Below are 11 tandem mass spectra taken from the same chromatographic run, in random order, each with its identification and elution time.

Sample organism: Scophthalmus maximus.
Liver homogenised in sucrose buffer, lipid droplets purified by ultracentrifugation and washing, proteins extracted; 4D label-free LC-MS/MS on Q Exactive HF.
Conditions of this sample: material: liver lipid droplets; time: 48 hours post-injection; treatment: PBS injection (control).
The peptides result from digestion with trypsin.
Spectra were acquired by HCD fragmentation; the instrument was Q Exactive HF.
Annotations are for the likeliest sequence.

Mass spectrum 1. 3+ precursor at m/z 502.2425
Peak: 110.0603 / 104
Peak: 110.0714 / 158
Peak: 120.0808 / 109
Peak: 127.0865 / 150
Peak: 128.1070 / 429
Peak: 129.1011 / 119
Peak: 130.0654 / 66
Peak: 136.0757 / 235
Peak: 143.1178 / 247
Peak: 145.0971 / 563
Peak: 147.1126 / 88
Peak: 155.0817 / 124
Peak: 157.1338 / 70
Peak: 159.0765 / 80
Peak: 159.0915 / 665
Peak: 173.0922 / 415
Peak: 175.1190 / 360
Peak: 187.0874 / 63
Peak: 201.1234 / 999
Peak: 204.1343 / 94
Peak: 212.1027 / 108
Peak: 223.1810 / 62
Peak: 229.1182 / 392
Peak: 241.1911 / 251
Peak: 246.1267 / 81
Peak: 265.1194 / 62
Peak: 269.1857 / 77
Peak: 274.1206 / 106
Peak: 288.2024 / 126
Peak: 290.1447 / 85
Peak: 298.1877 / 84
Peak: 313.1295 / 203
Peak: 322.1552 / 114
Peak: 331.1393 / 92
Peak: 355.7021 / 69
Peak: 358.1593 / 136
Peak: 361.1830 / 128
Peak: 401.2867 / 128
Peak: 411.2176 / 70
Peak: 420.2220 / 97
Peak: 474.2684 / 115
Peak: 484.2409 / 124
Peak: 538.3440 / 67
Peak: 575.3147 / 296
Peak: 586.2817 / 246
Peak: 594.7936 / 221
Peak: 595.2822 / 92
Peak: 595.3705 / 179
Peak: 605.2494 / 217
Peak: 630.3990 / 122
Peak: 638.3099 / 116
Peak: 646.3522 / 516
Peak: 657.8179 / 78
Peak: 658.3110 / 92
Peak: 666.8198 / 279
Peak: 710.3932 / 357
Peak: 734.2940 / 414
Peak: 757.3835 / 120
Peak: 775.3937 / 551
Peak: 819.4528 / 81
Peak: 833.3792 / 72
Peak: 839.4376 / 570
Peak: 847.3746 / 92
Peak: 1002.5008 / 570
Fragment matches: Imm-H (110.07); Imm-Y (136.08); a2 (145.10); b2-H2O (155.08); internal TG (159.08); Imm-W (159.09); b2 (173.09); y1 (175.12); b3-H2O (212.10); internal SW (274.12); y2 (288.20); y5++ (298.19); internal GSW-H2O (313.13); internal GSW (331.14); y6++ (355.70); y3 (401.29); y7-H2O++ (411.22); y7++ (420.22); y4 (538.34); y9-NH3++ (586.28); y9++ (594.79); y5 (595.37); y10++ (638.31); y11-H2O++ (657.82); y11-NH3++ (658.31); y11++ (666.82); y6 (710.39); y7 (839.44); y8 (1002.50)
Candidates, best first:
1. ATGSWYEDGHIIR (confident, 99%)
Apparently also in the isolation window: DLEATLADR (2+), giving b2 (229.12); y2 (290.14); b3 (358.16); y3 (361.18); y4 (474.27); y5 (575.31); y6 (646.35); y7 (775.39)
Elution time: 25.5 minutes

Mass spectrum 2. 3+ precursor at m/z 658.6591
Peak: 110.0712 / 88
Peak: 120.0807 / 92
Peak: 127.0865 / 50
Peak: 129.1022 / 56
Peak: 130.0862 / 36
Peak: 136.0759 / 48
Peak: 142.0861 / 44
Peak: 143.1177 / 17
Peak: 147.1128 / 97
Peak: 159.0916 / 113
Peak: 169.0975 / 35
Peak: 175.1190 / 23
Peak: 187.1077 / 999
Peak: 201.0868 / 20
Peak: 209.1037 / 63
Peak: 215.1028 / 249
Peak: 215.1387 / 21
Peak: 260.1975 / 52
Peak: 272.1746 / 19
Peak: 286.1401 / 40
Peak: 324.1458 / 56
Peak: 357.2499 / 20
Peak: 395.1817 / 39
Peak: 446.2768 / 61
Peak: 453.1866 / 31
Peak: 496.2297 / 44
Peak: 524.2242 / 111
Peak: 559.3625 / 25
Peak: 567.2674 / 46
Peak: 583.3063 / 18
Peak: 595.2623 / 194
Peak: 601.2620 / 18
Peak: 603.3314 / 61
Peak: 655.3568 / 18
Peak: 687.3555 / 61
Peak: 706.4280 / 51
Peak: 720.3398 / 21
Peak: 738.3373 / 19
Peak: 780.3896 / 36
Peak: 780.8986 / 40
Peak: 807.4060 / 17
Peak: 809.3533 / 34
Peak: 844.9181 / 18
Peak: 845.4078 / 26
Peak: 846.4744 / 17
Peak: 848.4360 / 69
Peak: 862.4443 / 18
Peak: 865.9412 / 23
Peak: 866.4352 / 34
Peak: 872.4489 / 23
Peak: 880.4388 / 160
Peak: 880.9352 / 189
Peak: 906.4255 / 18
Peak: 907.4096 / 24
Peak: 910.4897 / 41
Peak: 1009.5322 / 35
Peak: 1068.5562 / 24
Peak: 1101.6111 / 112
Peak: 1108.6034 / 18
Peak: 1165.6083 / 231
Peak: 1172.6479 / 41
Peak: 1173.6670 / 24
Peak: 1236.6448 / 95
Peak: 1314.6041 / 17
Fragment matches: Imm-H (110.07); Imm-F (120.08); y1-H2O (129.10); y1-NH3 (130.09); y1 (147.11); Imm-W (159.09); internal AP (169.10); a2 (187.11); internal AE (201.09); internal HA (209.10); b2 (215.10); y2 (260.20); b3 (286.14); internal WH (324.15); internal WHA (395.18); y3 (446.28); internal EWH (453.19); internal AEWH (524.22); y4 (559.36); y10++ (583.31); b5 (601.26); y12-CH4SO++ (655.36); y12++ (687.36); y5 (706.43); y13++ (780.39); y13++ iso1 (780.90); b7 (809.35); y14++ (844.92); y15-CH4SO++ (848.44); y15++ (880.44); y15++ iso1 (880.94); y7 (910.49); y9 (1068.56); y10-CH4SO (1101.61); y10 (1165.61); y11-CH4SO (1172.65); y11 (1236.64)
Candidates, best first:
1. DVAEWHAPSAGM(+15.99)FLWIK (confident, 99%)
Elution time: 66.2 minutes

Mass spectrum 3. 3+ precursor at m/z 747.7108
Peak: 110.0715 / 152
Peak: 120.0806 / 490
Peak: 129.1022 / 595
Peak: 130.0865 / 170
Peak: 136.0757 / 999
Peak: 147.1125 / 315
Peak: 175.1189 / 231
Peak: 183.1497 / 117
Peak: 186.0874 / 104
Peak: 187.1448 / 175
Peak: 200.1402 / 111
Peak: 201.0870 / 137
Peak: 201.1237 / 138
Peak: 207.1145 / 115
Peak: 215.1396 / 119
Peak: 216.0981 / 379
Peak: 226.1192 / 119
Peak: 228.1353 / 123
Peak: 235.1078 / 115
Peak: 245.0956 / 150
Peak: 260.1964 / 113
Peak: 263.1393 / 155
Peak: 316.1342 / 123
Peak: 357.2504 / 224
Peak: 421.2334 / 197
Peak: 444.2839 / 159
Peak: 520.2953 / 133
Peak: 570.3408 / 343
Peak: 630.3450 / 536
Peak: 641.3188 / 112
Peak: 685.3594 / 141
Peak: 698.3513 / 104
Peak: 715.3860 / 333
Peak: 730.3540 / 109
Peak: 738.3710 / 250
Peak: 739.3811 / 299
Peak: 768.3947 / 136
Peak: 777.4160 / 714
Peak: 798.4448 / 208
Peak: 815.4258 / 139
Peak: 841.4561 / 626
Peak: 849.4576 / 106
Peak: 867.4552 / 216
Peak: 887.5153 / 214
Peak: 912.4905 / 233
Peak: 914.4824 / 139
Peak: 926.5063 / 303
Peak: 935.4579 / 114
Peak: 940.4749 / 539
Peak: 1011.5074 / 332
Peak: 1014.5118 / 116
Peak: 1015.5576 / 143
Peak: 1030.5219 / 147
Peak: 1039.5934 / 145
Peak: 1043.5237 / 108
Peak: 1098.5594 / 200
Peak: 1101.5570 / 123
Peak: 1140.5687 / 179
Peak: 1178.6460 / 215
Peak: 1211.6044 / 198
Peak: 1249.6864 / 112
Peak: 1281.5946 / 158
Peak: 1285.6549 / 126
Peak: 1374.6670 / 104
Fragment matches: Imm-F (120.08); y1-H2O (129.10); y1-NH3 (130.09); Imm-Y (136.08); y1 (147.11); internal AE (201.09); internal YA-CO (207.11); internal YA (235.11); y2 (260.20); internal VY (263.14); y3 (357.25); y4 (444.28); y6 (630.35); b7 (768.39); y7 (777.42); b8-H2O (849.46); b8 (867.46); y8 (940.47); y9 (1011.51); b9 (1030.52); b10 (1101.56); y10 (1140.57); y11 (1211.60); y12 (1374.67)
Candidates, best first:
1. LKNPAEDVYAEAYFGESPLK (confident, 99%)
Apparently also in the isolation window: SQLTGTINVEVDAAPQQNLNK (3+), giving b2 (216.10); b8 (815.43); y7 (841.46); y8 (912.49); y10 (1098.56)
Elution time: 51.5 minutes

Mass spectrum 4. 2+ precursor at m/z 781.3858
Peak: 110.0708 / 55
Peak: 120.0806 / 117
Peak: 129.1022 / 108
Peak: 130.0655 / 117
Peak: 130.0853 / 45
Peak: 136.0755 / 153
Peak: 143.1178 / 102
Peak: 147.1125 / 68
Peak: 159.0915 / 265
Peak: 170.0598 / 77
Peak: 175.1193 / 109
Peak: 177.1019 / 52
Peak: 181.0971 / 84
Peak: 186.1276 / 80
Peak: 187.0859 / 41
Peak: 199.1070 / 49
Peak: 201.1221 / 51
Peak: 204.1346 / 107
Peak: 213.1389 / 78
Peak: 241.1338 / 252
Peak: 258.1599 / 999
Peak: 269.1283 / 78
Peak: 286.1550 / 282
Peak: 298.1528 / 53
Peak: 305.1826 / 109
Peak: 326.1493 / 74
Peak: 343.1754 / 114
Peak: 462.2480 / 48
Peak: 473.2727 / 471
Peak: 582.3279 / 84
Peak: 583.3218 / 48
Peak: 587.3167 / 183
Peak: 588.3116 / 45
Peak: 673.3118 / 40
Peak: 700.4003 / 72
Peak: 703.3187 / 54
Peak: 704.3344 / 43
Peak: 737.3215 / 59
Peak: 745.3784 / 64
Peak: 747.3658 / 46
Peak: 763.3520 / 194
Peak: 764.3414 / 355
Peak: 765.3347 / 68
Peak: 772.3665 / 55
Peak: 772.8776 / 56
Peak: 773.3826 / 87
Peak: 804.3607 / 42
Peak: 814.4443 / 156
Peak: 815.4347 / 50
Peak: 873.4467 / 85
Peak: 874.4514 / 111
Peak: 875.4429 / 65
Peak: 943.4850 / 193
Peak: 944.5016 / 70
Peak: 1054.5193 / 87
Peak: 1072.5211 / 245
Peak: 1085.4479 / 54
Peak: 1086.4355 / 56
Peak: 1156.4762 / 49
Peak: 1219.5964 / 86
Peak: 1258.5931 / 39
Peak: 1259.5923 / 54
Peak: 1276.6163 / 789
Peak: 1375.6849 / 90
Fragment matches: Imm-F (120.08); y1-H2O (129.10); y1-NH3 (130.09); y1 (147.11); Imm-W (159.09); y2 (204.13); a2 (258.16); b2 (286.16); y3 (305.18); b3 (343.18); y5 (473.27); y6 (587.32); y7 (700.40); precursor-NH3++ (772.88); precursor-NH3++ iso1 (773.38); y8 (814.44); y9 (943.49); y10-H2O (1054.52); y10 (1072.52); y11 (1219.60); y12-NH3 (1259.59); y12 (1276.62); y13 (1375.68)
Candidates, best first:
1. WVGFEENLNPATGK (confident, 99%)
Elution time: 44.0 minutes

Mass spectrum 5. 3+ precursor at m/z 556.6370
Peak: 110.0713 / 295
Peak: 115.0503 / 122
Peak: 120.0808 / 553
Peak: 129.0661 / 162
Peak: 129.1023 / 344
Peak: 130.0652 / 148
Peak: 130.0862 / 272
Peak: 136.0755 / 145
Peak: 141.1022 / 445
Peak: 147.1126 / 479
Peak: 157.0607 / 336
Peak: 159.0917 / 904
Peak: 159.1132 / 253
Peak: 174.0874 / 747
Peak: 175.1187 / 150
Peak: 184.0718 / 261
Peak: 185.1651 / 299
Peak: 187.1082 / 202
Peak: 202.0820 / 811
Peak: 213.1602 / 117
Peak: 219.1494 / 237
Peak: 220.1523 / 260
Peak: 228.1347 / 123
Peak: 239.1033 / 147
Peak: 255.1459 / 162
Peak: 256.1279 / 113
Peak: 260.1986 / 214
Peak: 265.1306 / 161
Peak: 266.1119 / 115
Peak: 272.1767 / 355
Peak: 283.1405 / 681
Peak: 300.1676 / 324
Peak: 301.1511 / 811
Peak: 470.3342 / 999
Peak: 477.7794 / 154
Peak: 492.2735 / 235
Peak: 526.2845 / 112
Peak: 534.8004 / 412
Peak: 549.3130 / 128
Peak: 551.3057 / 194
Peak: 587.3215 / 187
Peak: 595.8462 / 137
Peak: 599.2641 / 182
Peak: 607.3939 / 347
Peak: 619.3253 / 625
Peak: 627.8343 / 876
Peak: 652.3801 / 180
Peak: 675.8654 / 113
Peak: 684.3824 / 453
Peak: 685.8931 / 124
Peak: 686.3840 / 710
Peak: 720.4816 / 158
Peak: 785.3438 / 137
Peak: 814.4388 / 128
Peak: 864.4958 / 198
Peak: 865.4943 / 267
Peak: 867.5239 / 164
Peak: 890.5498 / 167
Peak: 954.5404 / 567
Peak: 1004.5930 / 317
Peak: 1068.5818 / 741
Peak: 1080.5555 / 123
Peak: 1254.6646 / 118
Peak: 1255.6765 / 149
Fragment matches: Imm-H (110.07); y1-H2O (129.10); y1-NH3 (130.09); y1 (147.11); Imm-W (159.09); internal SV-CO (159.11); a2 (174.09); b2-H2O (184.07); internal VL-CO (185.17); internal SV (187.11); b2 (202.08); internal VL (213.16); y2 (260.20); b3-H2O (283.14); b3 (301.15); y4 (470.33); y8++ (477.78); y9-NH3++ (526.28); y9++ (534.80); y5 (607.39); y10-NH3++ (619.33); y10++ (627.83); y11-CH4SO++ (652.38); y11-NH3++ (675.87); y11++ (684.38); y6 (720.48); y7 (867.52); y8-CH4SO (890.55); y8 (954.54); y9-CH4SO (1004.59); y9 (1068.58); y10 (1254.66); y10 iso1 (1255.68)
Candidates, best first:
1. NSVLWNSM(+15.99)IHPLLK (confident, 99%)
Elution time: 47.1 minutes

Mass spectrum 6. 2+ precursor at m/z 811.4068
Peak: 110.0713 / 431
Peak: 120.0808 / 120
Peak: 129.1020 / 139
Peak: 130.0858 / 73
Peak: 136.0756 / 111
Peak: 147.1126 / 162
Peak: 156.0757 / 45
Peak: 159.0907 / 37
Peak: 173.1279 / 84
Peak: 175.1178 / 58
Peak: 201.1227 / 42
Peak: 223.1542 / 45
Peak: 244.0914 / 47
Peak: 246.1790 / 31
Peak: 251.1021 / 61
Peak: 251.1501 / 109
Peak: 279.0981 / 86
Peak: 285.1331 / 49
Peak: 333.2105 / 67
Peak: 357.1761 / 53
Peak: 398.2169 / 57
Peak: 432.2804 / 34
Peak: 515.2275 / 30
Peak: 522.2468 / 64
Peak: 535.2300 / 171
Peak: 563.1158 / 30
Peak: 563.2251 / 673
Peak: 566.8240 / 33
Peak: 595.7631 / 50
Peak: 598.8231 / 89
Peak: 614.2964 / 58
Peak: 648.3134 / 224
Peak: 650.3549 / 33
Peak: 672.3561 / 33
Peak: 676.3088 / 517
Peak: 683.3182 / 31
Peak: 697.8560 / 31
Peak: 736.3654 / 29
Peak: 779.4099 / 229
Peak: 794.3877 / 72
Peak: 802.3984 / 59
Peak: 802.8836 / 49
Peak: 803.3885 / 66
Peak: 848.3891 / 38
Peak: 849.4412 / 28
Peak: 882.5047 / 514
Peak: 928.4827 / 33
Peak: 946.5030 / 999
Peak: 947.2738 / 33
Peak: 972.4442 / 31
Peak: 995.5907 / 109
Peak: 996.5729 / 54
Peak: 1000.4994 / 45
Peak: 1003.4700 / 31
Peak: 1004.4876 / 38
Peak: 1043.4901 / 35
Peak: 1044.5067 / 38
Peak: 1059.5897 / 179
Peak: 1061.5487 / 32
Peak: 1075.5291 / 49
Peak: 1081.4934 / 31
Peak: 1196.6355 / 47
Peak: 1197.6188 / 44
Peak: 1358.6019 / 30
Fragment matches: Imm-H (110.07); Imm-F (120.08); y1-H2O (129.10); y1-NH3 (130.09); Imm-Y (136.08); y1 (147.11); internal HL-CO (223.15); y2 (246.18); a2 (251.10); internal HL (251.15); b2 (279.10); internal FH (285.13); y3 (333.21); internal FHL (398.22); y4 (432.28); internal PAQAM(+15.99) (515.23); b9++ (522.25); a4 (535.23); b4 (563.23); y11-CH4SO++ (566.82); b10++ (595.76); y11++ (598.82); internal PAQAM(+15.99)V (614.30); a5 (648.31); y6 (650.35); y12++ (672.36); b5 (676.31); precursor-H2O++ (802.40); precursor-NH3++ (802.88); precursor-NH3++ iso1 (803.39); y8 (849.44); y9-CH4SO (882.50); y9-H2O (928.48); y9 (946.50); b8 (972.44); b9 (1043.49); y10 (1059.59); y11 (1196.64); b12-H2O (1358.60)
Candidates, best first:
1. DYFHLPAQAM(+15.99)VSVK (confident, 99%)
Elution time: 44.6 minutes

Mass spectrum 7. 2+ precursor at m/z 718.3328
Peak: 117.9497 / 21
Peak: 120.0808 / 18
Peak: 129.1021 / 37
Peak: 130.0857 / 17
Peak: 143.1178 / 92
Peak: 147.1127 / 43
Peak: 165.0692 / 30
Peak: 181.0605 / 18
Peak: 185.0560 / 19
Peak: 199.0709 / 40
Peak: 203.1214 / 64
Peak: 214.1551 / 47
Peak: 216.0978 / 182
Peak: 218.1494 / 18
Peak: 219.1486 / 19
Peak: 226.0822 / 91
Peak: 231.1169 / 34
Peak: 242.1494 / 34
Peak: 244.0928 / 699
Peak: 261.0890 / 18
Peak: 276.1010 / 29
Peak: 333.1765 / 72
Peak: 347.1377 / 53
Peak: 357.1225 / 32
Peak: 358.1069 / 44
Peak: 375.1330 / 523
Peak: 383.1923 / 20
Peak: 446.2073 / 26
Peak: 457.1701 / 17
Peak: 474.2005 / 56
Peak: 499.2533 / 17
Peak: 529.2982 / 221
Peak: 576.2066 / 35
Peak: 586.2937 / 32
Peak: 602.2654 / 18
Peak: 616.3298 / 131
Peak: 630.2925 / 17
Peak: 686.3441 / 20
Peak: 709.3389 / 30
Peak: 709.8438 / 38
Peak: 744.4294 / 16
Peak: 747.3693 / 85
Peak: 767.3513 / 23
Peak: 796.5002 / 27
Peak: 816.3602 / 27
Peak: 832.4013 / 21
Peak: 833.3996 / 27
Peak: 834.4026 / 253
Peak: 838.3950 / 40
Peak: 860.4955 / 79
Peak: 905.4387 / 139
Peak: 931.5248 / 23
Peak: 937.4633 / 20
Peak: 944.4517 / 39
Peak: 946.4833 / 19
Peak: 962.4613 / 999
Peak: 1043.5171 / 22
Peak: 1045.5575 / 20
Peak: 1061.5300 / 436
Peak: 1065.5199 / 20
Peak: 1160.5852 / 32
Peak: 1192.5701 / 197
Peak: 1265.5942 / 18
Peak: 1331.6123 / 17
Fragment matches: y1-H2O (129.10); y1-NH3 (130.09); y1 (147.11); internal MV-CO (203.12); a2 (216.10); b2-H2O (226.08); internal MV (231.12); b2 (244.09); internal EM (261.09); y3 (333.18); a3 (347.14); b3-H2O (357.12); b3-NH3 (358.11); b3 (375.13); internal PVGE (383.19); a4 (446.21); b4-NH3 (457.17); b4 (474.20); y5 (529.30); b6 (602.27); y6 (616.33); y7 (747.37); y8 (834.40); y9 (905.44); y10-H2O (944.45); y10 (962.46); y11-H2O (1043.52); y11 (1061.53); y12 (1192.57)
Candidates, best first:
1. NEMVGASMSPVGEK (confident, 99%)
Elution time: 22.5 minutes

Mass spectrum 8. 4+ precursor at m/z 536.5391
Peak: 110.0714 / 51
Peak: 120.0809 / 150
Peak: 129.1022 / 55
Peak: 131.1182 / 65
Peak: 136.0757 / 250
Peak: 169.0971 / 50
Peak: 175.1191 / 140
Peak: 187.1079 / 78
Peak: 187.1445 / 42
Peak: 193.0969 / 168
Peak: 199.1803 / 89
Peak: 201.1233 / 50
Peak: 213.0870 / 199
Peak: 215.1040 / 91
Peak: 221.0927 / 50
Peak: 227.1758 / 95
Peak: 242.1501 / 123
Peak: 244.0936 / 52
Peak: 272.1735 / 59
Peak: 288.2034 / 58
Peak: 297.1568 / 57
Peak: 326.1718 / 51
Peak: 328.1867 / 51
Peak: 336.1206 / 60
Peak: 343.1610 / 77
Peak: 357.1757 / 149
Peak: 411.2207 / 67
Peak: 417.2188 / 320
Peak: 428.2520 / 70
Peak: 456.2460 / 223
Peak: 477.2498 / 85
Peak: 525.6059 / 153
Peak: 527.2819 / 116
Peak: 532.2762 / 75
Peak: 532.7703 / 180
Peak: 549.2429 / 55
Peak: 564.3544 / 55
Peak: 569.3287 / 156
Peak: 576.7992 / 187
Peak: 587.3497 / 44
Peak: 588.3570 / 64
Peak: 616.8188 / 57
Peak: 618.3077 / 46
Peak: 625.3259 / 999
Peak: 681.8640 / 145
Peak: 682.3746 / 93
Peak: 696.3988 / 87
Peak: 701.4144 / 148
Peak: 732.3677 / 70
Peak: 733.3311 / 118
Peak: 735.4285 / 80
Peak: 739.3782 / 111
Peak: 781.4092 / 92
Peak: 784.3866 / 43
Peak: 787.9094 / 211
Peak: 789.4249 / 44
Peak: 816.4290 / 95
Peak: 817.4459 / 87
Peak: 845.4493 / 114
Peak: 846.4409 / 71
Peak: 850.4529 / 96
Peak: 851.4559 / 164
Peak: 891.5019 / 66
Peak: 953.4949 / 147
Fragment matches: Imm-H (110.07); Imm-Y (136.08); internal PA (169.10); y1 (175.12); internal DV-CO (187.11); internal LL-CO (199.18); internal PD (213.09); internal DV (215.10); internal LL (227.18); b2 (242.15); internal QD (244.09); y2 (288.20); internal PAQ (297.16); internal LPD (326.17); internal DVL (328.19); internal QDV (343.16); b3 (357.18); y10+++ (417.22); a4 (428.25); b4 (456.25); y7++ (477.25); y13+++ (525.61); precursor-NH3++++ (532.28); y8-NH3++ (532.77); internal PAQHD (549.24); y4 (564.35); b5 (569.33); y9++ (576.80); y10-NH3++ (616.82); y10++ (625.33); y11++ (681.86); y5 (701.41); y12++ (739.38); b7 (781.41); y13++ (787.91); y6 (816.43); y7 (953.49)
Candidates, best first:
1. IQDVLPDLPAQHDHYLLR (confident, 99%)
Elution time: 47.3 minutes

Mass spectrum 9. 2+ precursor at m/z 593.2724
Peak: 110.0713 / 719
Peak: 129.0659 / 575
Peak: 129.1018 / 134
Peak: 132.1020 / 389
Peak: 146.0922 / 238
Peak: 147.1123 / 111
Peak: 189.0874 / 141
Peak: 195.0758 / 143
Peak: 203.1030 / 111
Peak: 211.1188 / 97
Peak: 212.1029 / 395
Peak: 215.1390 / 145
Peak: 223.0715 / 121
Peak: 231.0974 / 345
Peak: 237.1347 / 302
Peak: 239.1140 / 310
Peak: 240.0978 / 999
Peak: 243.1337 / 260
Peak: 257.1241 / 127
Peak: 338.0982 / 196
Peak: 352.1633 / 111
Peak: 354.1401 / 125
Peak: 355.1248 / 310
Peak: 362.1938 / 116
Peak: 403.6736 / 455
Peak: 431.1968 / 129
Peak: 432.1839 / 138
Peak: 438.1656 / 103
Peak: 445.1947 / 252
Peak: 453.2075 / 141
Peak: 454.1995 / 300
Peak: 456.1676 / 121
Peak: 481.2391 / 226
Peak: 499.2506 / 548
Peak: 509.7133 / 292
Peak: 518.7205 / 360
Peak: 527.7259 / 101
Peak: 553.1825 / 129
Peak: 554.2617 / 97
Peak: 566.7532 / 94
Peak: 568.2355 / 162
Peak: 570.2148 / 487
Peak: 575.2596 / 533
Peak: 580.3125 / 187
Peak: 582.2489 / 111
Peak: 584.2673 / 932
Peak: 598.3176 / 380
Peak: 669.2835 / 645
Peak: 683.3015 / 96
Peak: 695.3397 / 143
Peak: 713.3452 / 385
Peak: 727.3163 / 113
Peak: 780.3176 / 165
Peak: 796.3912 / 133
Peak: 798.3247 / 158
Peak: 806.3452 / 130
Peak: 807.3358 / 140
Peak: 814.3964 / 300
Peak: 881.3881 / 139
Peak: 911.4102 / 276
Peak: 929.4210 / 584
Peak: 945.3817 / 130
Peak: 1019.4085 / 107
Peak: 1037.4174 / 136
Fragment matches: Imm-H (110.07); y1 (132.10); internal TE-CO (203.10); internal TE (231.10); internal VH (237.13); b2-H2O (239.11); b2-NH3 (240.10); y2-H2O (243.13); b2 (257.12); internal DVH (352.16); b3-H2O (354.14); b3-NH3 (355.12); y3 (362.19); b7-H2O++ (403.67); internal TDVH (453.21); b8-H2O++ (454.20); b4-NH3 (456.17); y4-H2O (481.24); y4 (499.25); b9-H2O++ (518.72); b9++ (527.73); b5-H2O (570.21); y5-H2O (580.31); precursor-H2O++ (584.27); y5 (598.32); b6-H2O (669.28); y6-H2O (695.34); y6 (713.35); y7-H2O (796.39); b7-H2O (806.35); y7 (814.40); y8-H2O (911.41); y8 (929.42); b9-NH3 (1037.42)
Candidates, best first:
1. QQDTDVHTEL (confident, 99%)
Elution time: 12.8 minutes

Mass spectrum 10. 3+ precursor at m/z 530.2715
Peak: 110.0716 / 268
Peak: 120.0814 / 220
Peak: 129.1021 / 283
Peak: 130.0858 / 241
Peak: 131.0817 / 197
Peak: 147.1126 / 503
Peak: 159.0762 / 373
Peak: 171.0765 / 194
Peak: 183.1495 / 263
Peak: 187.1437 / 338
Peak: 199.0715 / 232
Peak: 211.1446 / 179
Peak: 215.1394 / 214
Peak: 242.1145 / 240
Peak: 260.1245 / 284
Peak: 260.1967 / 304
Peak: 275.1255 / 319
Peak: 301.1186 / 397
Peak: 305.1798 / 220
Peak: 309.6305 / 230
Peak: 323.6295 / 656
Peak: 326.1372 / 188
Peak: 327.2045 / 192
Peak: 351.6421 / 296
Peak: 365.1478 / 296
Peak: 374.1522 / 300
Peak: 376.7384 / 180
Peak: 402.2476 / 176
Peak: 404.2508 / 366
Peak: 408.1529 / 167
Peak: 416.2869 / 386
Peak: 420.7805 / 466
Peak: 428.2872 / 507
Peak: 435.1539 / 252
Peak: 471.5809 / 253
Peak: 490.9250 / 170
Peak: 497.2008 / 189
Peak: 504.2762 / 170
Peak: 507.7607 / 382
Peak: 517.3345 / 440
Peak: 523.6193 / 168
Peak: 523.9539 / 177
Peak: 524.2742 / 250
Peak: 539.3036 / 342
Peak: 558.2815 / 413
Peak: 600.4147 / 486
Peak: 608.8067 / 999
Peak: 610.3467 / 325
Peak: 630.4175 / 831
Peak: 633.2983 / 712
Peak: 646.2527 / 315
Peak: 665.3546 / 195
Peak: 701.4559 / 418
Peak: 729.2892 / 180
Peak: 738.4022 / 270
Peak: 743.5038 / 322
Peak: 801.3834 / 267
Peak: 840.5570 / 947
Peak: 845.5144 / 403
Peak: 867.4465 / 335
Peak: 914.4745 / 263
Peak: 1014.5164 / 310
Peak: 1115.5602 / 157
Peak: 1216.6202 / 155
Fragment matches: Imm-H (110.07); Imm-F (120.08); a2 (131.08); b2 (159.08); b3-H2O (242.11); b3 (260.12); y3 (402.25); y8++ (507.76); precursor-H2O+++ (524.27); y4 (539.30); y9++ (558.28); y10++ (608.81); y5 (610.35); y11++ (665.35); y6 (738.40); y7 (867.45); y8 (1014.52); y9 (1115.56); y10 (1216.62)
Candidates, best first:
1. TGTITTFEQAHNLR (fairly confident, 90%)
Elution time: 21.4 minutes

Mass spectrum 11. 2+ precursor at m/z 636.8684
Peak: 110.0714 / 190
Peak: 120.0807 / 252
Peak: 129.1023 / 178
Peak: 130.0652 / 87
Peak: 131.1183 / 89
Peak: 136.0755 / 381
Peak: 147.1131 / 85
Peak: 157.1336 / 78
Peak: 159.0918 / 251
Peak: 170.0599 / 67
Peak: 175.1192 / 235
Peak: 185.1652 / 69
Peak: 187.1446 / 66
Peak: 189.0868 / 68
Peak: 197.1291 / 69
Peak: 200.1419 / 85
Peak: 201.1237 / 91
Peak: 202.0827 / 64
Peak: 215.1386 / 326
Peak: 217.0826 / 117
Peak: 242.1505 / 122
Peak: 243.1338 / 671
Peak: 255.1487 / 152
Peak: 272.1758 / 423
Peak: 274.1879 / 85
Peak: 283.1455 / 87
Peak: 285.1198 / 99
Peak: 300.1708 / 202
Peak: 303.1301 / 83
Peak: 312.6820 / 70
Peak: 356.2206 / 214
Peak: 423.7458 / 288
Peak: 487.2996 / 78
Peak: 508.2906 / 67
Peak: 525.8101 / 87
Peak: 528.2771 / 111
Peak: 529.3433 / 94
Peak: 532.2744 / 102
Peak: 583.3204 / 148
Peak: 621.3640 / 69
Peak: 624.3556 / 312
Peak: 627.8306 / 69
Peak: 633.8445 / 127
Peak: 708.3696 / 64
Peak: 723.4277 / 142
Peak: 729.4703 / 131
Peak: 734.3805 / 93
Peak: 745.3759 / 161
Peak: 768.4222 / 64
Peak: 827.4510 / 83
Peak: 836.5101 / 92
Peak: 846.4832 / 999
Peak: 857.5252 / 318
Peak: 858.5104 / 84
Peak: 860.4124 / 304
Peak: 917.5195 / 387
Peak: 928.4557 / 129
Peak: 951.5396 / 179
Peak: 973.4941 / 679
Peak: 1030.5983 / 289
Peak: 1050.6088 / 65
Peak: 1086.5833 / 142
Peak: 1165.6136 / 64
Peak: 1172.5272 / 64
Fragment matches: Imm-Y (136.08); y1 (175.12); a2 (215.14); b2 (243.13); b3 (356.22); y7++ (423.75); y4 (508.29); y7 (846.48); y8 (917.52); y9 (1030.60)
Candidates, best first:
1. LEIAPQIYGIR (confident, 99%)
Apparently also in the isolation window: LQVEHTVTEEITDVDLVHAQLR (4+), giving b2 (242.15); y4 (487.30); y5 (624.36); b6 (708.37); y6 (723.43); y7 (836.51); y8 (951.54); y9 (1050.61)
Elution time: 52.0 minutes